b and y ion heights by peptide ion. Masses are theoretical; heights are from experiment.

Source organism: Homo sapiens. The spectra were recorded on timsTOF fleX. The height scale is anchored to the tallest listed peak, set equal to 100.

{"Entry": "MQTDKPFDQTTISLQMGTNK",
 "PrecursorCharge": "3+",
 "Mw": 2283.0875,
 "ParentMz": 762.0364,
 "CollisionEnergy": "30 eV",
 "productMz": [260.106, 361.154, 362.203, 419.225, 439.724, 476.181, 482.216, 496.266, 546.245, 546.790, 550.265, 596.769, 597.313, 604.276, 647.293, 661.343, 678.324, 701.329, 703.835, 718.856, 747.351, 791.408, 792.390, 803.893, 840.917, 848.397, 867.922, 878.440, 904.964, 933.442, 961.953, 962.478, 963.424, 991.524, 1012.477, 1013.002, 1077.031, 1091.483, 1092.572, 1192.530, 1193.620, 1293.578, 1321.678, 1406.662],
 "i": [89, 14, 15, 22, 40, 27, 38, 33, 53, 33, 46, 92, 28, 18, 48, 40, 40, 13, 27, 35, 42, 41, 26, 35, 12, 48, 22, 100, 26, 8, 26, 27, 23, 41, 34, 48, 36, 10, 29, 19, 23, 10, 14, 10],
 "ion": ["b(2)", "b(3)", "y(3)", "y(4)", "y(8)^2", "b(4)", "b(8)^2", "y(9)^2", "b(9)^2", "y(10)^2", "y(5)", "b(10)^2", "y(11)^2", "b(5)", "b(11)^2", "y(12)^2", "y(6)", "b(6)", "b(12)^2", "y(13)^2", "b(13)^2", "y(7)", "y(14)^2", "b(14)^2", "y(15)^2", "b(7)", "b(15)^2", "y(8)", "y(16)^2", "b(16)^2", "b(17)^2", "y(17)^2", "b(8)", "y(9)", "b(18)^2", "y(18)^2", "y(19)^2", "b(9)", "y(10)", "b(10)", "y(11)", "b(11)", "y(12)", "b(12)"]}

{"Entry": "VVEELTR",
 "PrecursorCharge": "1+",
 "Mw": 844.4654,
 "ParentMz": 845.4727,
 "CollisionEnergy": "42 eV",
 "productMz": [328.187, 389.251, 457.229, 518.293, 570.313],
 "i": [49, 100, 61, 39, 77],
 "ion": ["b(3)", "y(3)", "b(4)", "y(4)", "b(5)"]}

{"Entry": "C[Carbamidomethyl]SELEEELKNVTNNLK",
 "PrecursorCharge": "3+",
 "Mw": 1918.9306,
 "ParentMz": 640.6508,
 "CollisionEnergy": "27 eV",
 "productMz": [248.070, 260.197, 374.240, 377.113, 401.725, 465.772, 488.283, 490.197, 522.314, 559.755, 586.835, 589.330, 616.777, 619.239, 651.357, 688.399, 715.878, 748.282, 772.420, 802.442, 836.941, 877.324, 880.457, 887.420, 930.537, 990.408, 1043.621, 1232.546],
 "i": [46, 38, 16, 27, 51, 56, 28, 30, 75, 41, 62, 49, 32, 23, 40, 22, 68, 29, 62, 36, 100, 34, 94, 25, 27, 10, 16, 35],
 "ion": ["b(2)", "y(2)", "y(3)", "b(3)", "y(7)^2", "y(8)^2", "y(4)", "b(4)", "y(9)^2", "b(9)^2", "y(10)^2", "y(5)", "b(10)^2", "b(5)", "y(11)^2", "y(6)", "y(12)^2", "b(6)", "y(13)^2", "y(7)", "y(14)^2", "b(7)", "y(15)^2", "b(15)^2", "y(8)", "b(8)", "y(9)", "b(10)"]}

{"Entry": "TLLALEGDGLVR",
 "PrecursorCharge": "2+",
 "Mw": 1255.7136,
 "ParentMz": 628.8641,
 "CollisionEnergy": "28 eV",
 "productMz": [328.223, 512.344, 616.341, 641.387, 745.384, 858.468, 929.505, 1042.589],
 "i": [44, 52, 65, 67, 100, 61, 75, 64],
 "ion": ["b(3)", "b(5)", "y(6)", "b(6)", "y(7)", "y(8)", "y(9)", "y(10)"]}

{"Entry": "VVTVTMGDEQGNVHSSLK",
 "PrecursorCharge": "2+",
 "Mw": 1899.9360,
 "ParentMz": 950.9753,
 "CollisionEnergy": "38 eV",
 "productMz": [300.192, 500.308, 571.320, 631.348, 784.431, 1213.581, 1401.643, 1502.690],
 "i": [100, 39, 19, 88, 24, 62, 10, 18],
 "ion": ["b(3)", "b(5)", "y(5)", "b(6)", "y(7)", "y(11)", "y(13)", "y(14)"]}

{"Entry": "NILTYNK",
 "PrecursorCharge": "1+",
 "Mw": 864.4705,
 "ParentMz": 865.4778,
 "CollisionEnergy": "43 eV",
 "productMz": [228.134, 261.156, 424.219, 442.266, 525.267, 638.351, 719.372, 751.435],
 "i": [100, 29, 67, 86, 92, 80, 62, 53],
 "ion": ["b(2)", "y(2)", "y(3)", "b(4)", "y(4)", "y(5)", "b(6)", "y(6)"]}

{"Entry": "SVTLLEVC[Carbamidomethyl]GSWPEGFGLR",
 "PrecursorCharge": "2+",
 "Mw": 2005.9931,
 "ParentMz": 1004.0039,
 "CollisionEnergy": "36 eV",
 "productMz": [288.155, 549.314, 643.366, 775.410, 1046.519, 1048.521],
 "i": [14, 100, 84, 77, 86, 14],
 "ion": ["b(3)", "y(5)", "b(6)", "y(7)", "b(10)", "y(9)"]}

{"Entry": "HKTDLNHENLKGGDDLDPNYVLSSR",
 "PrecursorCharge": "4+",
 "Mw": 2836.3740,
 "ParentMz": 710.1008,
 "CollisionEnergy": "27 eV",
 "productMz": [349.183, 462.267, 468.251, 488.236, 561.336, 665.847, 709.363, 724.399, 780.382, 837.895, 838.442, 846.422, 894.437, 935.495, 951.951, 975.464, 1050.521, 1057.499, 1139.030, 1188.564],
 "i": [20, 36, 91, 51, 91, 67, 35, 67, 46, 40, 25, 33, 62, 36, 100, 12, 28, 43, 15, 42],
 "ion": ["y(3)", "y(4)", "y(8)^2", "b(8)^2", "y(5)", "b(11)^2", "b(6)", "y(6)", "b(14)^2", "b(15)^2", "y(7)", "b(7)", "b(16)^2", "y(8)", "b(17)^2", "b(8)", "y(9)", "b(19)^2", "b(20)^2", "b(21)^2"]}

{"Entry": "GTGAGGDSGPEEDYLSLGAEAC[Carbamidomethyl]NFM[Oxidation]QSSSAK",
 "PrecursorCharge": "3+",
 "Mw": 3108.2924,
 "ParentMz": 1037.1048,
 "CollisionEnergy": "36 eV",
 "productMz": [287.135, 305.182, 479.246, 508.229, 588.245, 603.237, 607.305, 623.763, 660.258, 688.284, 752.314, 754.340, 808.856, 901.408, 1015.396, 1015.451, 1175.482, 1246.519, 1293.487, 1375.562],
 "i": [47, 39, 52, 92, 78, 46, 58, 70, 24, 88, 91, 100, 59, 25, 50, 46, 50, 48, 37, 25],
 "ion": ["b(4)", "y(3)", "y(5)", "y(9)^2", "y(10)^2", "b(8)", "y(6)", "y(11)^2", "b(9)", "y(12)^2", "y(14)^2", "y(7)", "y(15)^2", "y(8)", "b(12)", "y(9)", "y(10)", "y(11)", "b(14)", "y(12)"]}

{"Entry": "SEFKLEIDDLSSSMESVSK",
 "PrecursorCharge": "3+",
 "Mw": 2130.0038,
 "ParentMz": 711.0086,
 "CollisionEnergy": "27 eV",
 "productMz": [234.145, 333.213, 364.150, 420.245, 424.232, 427.700, 471.216, 481.745, 527.758, 539.259, 549.288, 585.271, 595.801, 639.317, 642.785, 680.328, 682.833, 699.327, 726.349, 734.372, 767.360, 791.869, 847.456, 854.392, 856.390, 884.438, 899.906, 941.424, 949.440, 957.972, 962.483, 992.956, 1054.509, 1077.510, 1169.535, 1190.594, 1277.626, 1284.562],
 "i": [22, 35, 38, 26, 28, 30, 29, 42, 4, 73, 43, 31, 53, 79, 62, 55, 25, 24, 26, 22, 80, 34, 23, 59, 32, 21, 14, 100, 80, 31, 22, 46, 45, 50, 8, 18, 15, 18],
 "ion": ["y(2)", "y(3)", "b(3)", "y(4)", "b(7)^2", "y(8)^2", "y(9)^2", "b(8)^2", "y(10)^2", "b(9)^2", "y(5)", "y(11)^2", "b(10)^2", "b(11)^2", "y(12)^2", "y(6)", "b(12)^2", "y(13)^2", "b(13)^2", "b(6)", "y(7)", "b(14)^2", "b(7)", "y(8)", "b(15)^2", "y(16)^2", "b(16)^2", "y(9)", "b(17)^2", "y(17)^2", "b(8)", "b(18)^2", "y(10)", "b(9)", "y(11)", "b(10)", "b(11)", "y(12)"]}

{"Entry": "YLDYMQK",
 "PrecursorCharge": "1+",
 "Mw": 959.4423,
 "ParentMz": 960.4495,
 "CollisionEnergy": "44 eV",
 "productMz": [392.182, 406.212, 555.245, 569.275, 684.302],
 "i": [100, 97, 29, 86, 26],
 "ion": ["b(3)", "y(3)", "b(4)", "y(4)", "y(5)"]}

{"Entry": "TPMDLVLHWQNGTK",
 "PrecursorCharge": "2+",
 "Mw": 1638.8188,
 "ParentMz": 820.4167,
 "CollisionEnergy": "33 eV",
 "productMz": [330.148, 547.283, 558.259, 657.328, 733.363, 870.422, 907.471, 983.506, 1082.574, 1195.658],
 "i": [28, 29, 59, 100, 53, 74, 82, 52, 53, 30],
 "ion": ["b(3)", "y(5)", "b(5)", "b(6)", "y(6)", "y(7)", "b(8)", "y(8)", "y(9)", "y(10)"]}

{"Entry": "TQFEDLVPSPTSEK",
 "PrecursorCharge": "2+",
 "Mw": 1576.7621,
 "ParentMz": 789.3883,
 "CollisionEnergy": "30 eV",
 "productMz": [363.187, 464.235, 506.225, 561.288, 648.320, 734.336, 745.373, 833.404, 844.441, 930.457, 957.525, 1017.489, 1072.552, 1201.595, 1348.663],
 "i": [44, 56, 40, 100, 23, 63, 92, 91, 23, 22, 40, 34, 20, 35, 35],
 "ion": ["y(3)", "y(4)", "b(4)", "y(5)", "y(6)", "b(6)", "y(7)", "b(7)", "y(8)", "b(8)", "y(9)", "b(9)", "y(10)", "y(11)", "y(12)"]}